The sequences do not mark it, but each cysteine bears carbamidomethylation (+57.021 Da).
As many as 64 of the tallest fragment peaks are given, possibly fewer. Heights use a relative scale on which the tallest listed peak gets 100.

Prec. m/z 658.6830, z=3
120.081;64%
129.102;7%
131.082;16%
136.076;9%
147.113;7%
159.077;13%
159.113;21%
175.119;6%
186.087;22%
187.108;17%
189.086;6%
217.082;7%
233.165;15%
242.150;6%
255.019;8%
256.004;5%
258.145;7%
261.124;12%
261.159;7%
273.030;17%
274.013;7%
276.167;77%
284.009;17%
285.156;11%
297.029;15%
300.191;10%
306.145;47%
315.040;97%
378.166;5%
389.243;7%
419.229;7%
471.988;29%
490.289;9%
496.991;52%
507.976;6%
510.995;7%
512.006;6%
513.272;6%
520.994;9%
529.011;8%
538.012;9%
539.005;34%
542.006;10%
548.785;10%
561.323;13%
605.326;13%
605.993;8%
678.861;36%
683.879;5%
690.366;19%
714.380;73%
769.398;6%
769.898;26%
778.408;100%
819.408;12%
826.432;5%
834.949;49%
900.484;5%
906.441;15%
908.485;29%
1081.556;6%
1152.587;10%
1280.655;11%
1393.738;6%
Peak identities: y1 at 175.119 | y2 at 276.167 | y10++ at 548.785 | y11++ at 605.326 | y12++ at 678.861 | y13++ at 714.380 | y14++ at 778.408 | y15++ at 834.949 | y16++ at 908.485 | y16+++ at 605.993 | b2 at 159.077 | b3 at 306.145 | b4 at 419.229 | y14-H2O++ at 769.398 | y14-NH3++ at 769.898 | a2 at 131.082 | internal DT-CO at 189.086 | internal DT at 217.082 | internal FL-CO at 233.165 | internal LQ at 242.150 | internal FL at 261.159 | imm F at 120.081
Rank 1: SAFLQAFLGRGLGHQDTR (confidence 0.99)
Modifications: none
Elemental formula: C87H136N28O25
Backbone bonds with an ion: 9 of 17
Protein: Mitochondrial Rho GTPase 2 (RHOT2, Q8IXI1)
Protein positions: 430-447
Protein's organism: Homo sapiens
Observed mass: 1973.027 Da

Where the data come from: Organism: Homo sapiens. Digestion protease: trypsin. Note that fragmentation was by HCD.